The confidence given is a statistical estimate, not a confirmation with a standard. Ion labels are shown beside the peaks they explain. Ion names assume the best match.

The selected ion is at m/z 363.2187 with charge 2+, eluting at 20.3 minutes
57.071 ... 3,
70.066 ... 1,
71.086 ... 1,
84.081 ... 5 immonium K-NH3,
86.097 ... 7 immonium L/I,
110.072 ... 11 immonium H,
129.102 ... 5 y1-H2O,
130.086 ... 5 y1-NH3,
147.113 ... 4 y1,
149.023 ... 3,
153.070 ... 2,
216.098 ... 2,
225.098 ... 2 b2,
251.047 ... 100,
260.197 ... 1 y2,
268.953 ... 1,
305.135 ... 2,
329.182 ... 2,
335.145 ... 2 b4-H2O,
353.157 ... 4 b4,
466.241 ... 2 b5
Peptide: SHAGILK, probability 75%

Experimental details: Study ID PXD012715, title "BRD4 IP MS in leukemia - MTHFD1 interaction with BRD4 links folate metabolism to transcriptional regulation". Sample: Homo sapiens. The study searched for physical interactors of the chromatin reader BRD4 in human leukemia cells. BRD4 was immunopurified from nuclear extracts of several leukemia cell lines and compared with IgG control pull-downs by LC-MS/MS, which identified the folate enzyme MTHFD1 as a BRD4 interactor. Sample conditions: strain: MV4-11; material: nuclear extract of leukemia cells; treatment: anti-BRD4 pull-down; extract: BRD4 immunopurification, on-bead digest. For digestion, trypsin was used. Mass spectrometer Q Exactive, fragmentation HCD.